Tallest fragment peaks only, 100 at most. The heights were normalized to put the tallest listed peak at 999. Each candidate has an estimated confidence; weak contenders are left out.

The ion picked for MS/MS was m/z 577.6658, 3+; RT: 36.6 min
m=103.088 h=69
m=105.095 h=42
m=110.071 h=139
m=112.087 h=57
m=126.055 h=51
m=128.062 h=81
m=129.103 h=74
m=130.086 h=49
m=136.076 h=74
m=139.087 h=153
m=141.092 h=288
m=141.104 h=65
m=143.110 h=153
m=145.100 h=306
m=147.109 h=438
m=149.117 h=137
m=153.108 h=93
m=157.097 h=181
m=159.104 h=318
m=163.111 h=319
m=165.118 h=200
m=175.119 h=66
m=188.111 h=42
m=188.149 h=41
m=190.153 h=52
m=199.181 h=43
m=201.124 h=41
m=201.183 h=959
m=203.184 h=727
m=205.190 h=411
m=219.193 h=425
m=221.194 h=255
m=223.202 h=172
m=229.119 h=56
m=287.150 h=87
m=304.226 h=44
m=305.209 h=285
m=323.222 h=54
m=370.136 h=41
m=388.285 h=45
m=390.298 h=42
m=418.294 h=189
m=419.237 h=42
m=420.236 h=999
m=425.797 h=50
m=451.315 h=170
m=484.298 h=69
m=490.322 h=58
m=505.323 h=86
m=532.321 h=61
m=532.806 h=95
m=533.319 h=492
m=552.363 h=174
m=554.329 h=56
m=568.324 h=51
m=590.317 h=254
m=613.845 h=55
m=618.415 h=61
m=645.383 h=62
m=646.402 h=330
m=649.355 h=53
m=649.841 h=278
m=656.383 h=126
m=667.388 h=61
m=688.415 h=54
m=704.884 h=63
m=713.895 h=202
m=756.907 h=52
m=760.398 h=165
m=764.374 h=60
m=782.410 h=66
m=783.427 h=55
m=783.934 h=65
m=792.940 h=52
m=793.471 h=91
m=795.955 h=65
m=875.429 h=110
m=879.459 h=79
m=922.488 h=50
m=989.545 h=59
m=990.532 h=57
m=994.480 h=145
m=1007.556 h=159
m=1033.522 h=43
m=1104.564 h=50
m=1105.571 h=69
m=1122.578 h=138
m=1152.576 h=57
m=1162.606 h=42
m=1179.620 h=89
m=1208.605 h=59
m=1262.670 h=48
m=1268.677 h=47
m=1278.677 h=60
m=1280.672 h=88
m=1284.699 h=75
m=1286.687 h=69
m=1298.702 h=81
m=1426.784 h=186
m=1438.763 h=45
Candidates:
1) [iTRAQ8plex]-DLLFRDDTK[iTRAQ8plex]	0.99
Error: -3.9 ppm
Observed mass: 1729.976 Da
Residues whose order the peaks leave open: none
Fragment annotation: b1 (420.236) | b2 (533.319) | b3 (646.402) | cleaved tag (305.209) | b7++ (590.317) | y2 (552.363) | y1 (451.315) | y8++ (656.383) | b6++ (532.806) | b4 (793.471) | b7 (1179.620) | b8 (1280.672) | a2 (505.323) | y4 (782.410) | y3 (667.388) | a3 (618.415) | imm R-NH3 (112.087) | b8-H2O (1262.670) | b7-NH3 (1162.606)

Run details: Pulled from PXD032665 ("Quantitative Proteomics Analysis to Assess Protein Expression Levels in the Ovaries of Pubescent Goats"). The biological material was derived from Capra hircus. Sample conditions: strain: Anhui white goat; material: ovary; itraq mix: prepubertal and pubertal ovaries. The protein sample was treated with trypsin for digestion. Run on Q Exactive HF.